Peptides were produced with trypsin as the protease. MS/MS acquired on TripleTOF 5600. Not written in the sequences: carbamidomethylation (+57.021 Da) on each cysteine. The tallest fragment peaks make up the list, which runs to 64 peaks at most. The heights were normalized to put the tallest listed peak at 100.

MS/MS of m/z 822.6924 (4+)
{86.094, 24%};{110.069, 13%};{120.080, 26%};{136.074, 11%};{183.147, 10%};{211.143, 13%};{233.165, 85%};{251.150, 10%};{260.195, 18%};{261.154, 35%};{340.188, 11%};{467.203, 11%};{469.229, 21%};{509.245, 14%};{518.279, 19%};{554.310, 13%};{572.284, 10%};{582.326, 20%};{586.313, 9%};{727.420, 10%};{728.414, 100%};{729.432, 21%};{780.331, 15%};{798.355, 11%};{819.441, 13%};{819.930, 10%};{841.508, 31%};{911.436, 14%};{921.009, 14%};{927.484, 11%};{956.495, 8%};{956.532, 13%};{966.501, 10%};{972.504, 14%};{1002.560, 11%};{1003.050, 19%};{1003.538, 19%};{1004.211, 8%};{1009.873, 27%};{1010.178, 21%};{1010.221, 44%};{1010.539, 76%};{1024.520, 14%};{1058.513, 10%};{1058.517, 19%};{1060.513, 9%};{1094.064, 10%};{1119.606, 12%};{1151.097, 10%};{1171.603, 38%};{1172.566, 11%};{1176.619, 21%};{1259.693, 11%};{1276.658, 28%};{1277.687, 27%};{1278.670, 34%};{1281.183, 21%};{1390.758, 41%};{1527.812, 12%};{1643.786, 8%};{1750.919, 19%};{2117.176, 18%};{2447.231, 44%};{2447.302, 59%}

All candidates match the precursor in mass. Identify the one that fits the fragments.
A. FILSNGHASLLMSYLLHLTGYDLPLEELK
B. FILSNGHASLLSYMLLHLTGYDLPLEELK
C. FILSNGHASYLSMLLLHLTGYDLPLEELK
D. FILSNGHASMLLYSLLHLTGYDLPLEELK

Pick D, FILSNGHASMLLYSLLHLTGYDLPLEELK.

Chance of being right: 99%
What each peak is:
86.094 imm L/I
110.069 imm H
120.080 imm F
136.074 imm Y
233.165 a2
251.150 internal LH
260.195 y2
340.188 internal PLE
469.229 internal PLEE
518.279 y4
728.414 y6
841.508 y7
921.009 y16++
927.484 b9
956.532 y8
1009.873 y27+++
1010.178 b27+++
1058.513 b10
1119.606 y9
1171.603 b11
1176.619 y10
1277.687 y11
1390.758 y12
1527.812 y13
2117.176 y18
2447.231 b22